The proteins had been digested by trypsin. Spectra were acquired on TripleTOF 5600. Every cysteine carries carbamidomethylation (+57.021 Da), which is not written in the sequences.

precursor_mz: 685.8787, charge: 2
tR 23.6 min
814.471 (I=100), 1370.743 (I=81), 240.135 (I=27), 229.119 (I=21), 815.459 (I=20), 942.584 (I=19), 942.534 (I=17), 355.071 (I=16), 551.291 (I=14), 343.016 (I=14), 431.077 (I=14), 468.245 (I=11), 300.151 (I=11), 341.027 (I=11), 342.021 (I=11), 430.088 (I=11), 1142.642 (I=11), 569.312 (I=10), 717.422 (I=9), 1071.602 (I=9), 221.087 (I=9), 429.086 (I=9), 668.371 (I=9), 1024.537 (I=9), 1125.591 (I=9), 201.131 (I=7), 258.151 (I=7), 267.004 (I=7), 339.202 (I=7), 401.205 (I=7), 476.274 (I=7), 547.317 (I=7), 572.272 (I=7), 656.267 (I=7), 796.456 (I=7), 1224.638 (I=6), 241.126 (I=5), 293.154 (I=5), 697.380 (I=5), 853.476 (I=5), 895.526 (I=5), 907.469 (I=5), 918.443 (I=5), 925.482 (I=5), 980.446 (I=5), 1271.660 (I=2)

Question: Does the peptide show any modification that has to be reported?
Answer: None to report.

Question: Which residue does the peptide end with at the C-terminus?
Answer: Lysine, symbol K.

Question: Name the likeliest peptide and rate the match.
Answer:
- VEAEKPVAAETVK (prob. 99%)

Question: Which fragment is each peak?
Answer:
- 476.274: y4
- 547.317: y5
- 717.422: y7
- 814.471: y8
- 1071.602: y10
- 1142.642: y11
- 1271.660: y12
- 229.119: b2
- 300.151: b3
- 1024.537: b10
- 1125.591: b11
- 1224.638: b12
- 796.456: y8-H2O
- 339.202: PVAA internal
- 401.205: AETV internal
- 468.245: PVAAE internal

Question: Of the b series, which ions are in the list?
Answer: b2, b3, b10, b11 and b12.

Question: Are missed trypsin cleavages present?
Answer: Count: 0.

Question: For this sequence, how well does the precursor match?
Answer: Theory gives m/z 685.8799; the error is then -1.8 ppm.